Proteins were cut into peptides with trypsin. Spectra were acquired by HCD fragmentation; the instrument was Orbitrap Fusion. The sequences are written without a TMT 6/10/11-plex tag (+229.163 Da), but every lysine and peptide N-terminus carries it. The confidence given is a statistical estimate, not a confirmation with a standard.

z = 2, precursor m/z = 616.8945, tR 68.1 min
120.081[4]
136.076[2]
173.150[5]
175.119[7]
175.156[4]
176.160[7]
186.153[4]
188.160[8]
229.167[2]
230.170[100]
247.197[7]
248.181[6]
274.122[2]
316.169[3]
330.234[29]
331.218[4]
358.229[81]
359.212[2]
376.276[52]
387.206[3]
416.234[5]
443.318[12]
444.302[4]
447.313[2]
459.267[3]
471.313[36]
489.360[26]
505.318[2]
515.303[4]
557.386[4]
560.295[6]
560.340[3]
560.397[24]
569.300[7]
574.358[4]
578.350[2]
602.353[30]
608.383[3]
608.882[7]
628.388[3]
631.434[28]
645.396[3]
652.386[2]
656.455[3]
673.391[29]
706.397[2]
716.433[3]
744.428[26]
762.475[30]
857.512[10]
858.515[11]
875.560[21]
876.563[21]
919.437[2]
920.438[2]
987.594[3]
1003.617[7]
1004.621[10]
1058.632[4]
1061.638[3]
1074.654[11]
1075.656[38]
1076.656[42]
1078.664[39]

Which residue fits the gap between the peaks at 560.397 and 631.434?
That is a gap of 71.037, so it matches alanine (A) (residue mass 71.037).

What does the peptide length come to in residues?
7 residues in total.

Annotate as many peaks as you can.
cleaved tag 230.170; int. MAA 274.122; int. IMA 316.169; a1+ 330.234; b1+ 358.229; y1+ 376.276; int. IMAA 387.206; a2+ 443.318; b2+ 471.313; y2+ 489.360; y3+ 560.397; a3+ 574.358; b3+ 602.353; prec-NH3++ 608.383; y4+ 631.434; a4+ 645.396; b4+ 673.391; a5+ 716.433; b5+ 744.428; y5+ 762.475; b6+ 857.512; b6+ M+1 858.515; y6+ 875.560; y6+ M+1 876.563

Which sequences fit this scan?
QIMAALK
Confidence in the match: 99%

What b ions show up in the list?
b1, b2, b3, b4, b5 and b6.

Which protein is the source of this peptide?
Isoleucine--tRNA ligase, cytoplasmic (IleRS, Q8MSW0), residues 385 to 391.

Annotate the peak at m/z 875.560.
Identity of m/z 875.560: y6+ - the last 6 residues (IMAALK), charge 1+.